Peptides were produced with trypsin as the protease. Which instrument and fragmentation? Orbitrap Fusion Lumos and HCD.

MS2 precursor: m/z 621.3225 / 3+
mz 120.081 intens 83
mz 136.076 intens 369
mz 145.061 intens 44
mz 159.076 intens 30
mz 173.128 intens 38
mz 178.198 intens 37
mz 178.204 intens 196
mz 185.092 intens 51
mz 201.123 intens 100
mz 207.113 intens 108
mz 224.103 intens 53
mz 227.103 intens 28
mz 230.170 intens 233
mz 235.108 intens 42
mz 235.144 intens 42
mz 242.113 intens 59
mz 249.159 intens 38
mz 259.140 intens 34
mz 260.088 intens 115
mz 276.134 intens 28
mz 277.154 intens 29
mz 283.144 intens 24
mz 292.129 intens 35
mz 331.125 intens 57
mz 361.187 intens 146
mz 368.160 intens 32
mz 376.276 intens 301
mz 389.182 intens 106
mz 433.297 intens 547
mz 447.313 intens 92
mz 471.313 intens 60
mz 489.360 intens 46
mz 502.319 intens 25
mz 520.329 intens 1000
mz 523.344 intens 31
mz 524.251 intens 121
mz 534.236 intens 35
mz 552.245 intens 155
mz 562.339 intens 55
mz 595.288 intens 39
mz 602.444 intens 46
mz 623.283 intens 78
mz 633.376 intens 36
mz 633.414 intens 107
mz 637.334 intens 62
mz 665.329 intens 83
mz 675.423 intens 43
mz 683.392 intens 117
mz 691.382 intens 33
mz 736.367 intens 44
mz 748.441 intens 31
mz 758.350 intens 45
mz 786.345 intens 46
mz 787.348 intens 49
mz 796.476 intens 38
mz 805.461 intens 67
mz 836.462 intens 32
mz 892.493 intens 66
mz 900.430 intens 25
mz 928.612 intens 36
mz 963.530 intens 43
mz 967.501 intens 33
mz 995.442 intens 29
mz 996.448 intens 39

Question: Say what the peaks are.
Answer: 376.276 = y1, 433.297 = y2, 520.329 = y3, 633.414 = y4, 748.441 = y5, 805.461 = y6, 892.493 = y7, 963.530 = y8, 235.108 = b2, 623.283 = b6, 786.345 = b7, 502.319 = y3-H2O, 207.113 = a2, 595.288 = a6, 758.350 = a7, 145.061 = internal SG, 159.076 = internal AS, 173.128 = internal IS-CO, 185.092 = internal PS, 201.123 = internal IS, 224.103 = internal PSG-H2O, 242.113 = internal PSG, 249.159 = internal YI-CO, 260.088 = internal SGD, 277.154 = internal YI, 292.129 = internal SGF, 331.125 = internal ASGD, 368.160 = internal GFY, 389.182 = internal PSGF, 552.245 = internal PSGFY, 665.329 = internal PSGFYI, 120.081 = immonium F, 136.076 = immonium Y, 230.170 = intact tag

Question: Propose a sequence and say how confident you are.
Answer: YAPSGFYIASGDISGK[TMT6plex], probability 99%

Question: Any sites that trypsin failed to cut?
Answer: No missed cleavages.